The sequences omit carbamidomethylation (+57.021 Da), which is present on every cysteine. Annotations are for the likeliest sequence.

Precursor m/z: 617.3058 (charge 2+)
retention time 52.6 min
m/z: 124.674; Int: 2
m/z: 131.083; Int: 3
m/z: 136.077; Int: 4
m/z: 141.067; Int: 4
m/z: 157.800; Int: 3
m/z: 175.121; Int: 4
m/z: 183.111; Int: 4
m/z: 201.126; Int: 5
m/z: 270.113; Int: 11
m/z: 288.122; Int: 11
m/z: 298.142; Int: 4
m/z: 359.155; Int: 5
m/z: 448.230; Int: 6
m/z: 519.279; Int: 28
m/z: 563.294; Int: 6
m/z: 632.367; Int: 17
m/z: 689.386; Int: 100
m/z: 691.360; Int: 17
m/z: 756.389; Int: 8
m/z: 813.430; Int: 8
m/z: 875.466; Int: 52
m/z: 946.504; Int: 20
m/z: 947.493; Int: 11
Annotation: 131.083 = a2, 141.067 = b2-18, 175.121 = y1, 270.113 = b3-18, 288.122 = b3, 359.155 = b4, 519.279 = y4, 632.367 = y5, 689.386 = y6, 875.466 = y7, 946.504 = y8
First choice: ASEAWGIACLR
ID confidence: secure, 99%
Modifications: only the fixed ones | Precursor error: -0.1 ppm | Explained intensity: 77% | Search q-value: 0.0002 | From protein: SD03319p (Stoml2, Q8T3K9) | Position in protein: 172-182

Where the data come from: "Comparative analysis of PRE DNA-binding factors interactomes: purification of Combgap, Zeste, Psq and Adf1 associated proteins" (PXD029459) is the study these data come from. The sample was prepared from Drosophila melanogaster. Conditions of this sample: strain: S2 cells; material: nuclear extract; extract: immunoprecipitation eluate. The digesting enzyme was trypsin. The measurements were made on Orbitrap Fusion Lumos.